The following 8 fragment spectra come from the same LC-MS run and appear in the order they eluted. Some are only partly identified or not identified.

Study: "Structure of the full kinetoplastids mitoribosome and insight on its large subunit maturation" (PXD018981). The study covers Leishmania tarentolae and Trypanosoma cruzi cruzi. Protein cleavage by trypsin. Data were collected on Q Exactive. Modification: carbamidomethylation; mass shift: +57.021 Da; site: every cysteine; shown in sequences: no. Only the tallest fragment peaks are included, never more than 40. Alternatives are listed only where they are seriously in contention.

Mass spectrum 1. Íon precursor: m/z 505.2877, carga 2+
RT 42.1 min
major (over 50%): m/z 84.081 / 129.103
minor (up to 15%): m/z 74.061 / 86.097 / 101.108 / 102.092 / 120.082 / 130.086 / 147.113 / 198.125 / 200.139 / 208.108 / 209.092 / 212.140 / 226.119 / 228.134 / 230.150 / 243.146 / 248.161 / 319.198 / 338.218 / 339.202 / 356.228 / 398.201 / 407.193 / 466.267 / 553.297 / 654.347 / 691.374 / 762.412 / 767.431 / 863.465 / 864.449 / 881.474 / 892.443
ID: KLQQYTTK (prob. 0.60)
Fragment assignments:
147.113,y1
248.161,y2
881.474,y7
762.412,b6
863.465,b7
129.103,y1-H2O
130.086,y1-NH3
230.150,y2-H2O
864.449,y7-NH3
101.108,a1
74.061,Imm-T
84.081,Imm-K-NH3
86.097,Imm-L/I

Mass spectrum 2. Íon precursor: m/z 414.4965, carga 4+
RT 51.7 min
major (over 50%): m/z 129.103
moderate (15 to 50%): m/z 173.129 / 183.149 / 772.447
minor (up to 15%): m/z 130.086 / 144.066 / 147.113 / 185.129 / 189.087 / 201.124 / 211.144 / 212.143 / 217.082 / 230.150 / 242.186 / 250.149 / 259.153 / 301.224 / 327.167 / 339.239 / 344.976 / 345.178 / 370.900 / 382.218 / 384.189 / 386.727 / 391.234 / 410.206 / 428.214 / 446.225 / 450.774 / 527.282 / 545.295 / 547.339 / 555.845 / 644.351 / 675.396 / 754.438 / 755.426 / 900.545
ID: unknown

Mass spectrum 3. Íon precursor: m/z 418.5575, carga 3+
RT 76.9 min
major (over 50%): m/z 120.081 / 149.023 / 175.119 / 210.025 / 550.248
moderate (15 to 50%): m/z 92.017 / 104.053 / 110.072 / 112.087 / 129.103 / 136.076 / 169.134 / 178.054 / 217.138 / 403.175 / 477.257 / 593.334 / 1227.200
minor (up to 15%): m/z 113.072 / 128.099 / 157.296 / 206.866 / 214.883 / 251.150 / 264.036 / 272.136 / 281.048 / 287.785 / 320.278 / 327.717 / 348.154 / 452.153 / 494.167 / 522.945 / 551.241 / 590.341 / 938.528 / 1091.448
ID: DRMFPLYRR (prob. 0.70)
Fragment assignments:
175.119,y1
272.136,b2
403.175,b3
550.248,b4
477.257,y3-NH3
590.341,y4-NH3
104.053,Imm-M
112.087,Imm-R-NH3
120.081,Imm-F
136.076,Imm-Y

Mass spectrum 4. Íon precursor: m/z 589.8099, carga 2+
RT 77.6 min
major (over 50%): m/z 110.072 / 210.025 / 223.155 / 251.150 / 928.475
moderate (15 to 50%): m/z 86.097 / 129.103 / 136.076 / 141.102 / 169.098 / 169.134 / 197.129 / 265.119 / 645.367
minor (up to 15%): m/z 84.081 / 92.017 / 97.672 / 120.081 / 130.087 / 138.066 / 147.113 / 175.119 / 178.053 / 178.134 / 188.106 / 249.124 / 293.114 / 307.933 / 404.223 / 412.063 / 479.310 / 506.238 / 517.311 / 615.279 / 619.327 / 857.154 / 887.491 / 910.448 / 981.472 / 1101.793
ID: no reliable match

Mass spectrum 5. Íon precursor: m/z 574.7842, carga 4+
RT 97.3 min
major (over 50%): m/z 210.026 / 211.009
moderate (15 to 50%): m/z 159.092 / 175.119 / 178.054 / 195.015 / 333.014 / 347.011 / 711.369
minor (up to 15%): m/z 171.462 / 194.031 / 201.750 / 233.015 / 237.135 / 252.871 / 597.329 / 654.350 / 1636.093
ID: VHYRGWGTDSALNQGGWVHR (prob. 0.90)
Fragment assignments:
175.119,y1
597.329,y4
654.350,y5
711.369,y6
237.135,b2
159.092,Imm-W

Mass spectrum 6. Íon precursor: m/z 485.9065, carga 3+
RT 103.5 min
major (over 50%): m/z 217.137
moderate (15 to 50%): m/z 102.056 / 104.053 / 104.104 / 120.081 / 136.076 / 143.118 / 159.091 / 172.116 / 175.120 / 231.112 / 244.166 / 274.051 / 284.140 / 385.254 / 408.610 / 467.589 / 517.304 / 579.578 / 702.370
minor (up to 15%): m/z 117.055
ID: no peptide assigned

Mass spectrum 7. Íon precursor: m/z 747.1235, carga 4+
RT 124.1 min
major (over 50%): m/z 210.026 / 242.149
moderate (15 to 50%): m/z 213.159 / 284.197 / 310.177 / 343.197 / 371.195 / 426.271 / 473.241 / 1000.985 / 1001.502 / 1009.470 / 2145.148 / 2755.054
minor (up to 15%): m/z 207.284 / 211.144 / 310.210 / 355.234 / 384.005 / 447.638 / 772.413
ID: none found

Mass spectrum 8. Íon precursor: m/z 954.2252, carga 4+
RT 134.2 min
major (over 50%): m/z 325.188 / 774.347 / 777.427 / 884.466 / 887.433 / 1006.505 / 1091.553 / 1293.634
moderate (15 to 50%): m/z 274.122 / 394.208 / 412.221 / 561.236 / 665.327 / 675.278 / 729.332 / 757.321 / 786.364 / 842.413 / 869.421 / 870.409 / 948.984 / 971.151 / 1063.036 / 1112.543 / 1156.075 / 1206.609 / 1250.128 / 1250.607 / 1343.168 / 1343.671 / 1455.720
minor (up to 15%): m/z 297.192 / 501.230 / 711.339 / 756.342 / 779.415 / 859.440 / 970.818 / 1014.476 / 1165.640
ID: unidentified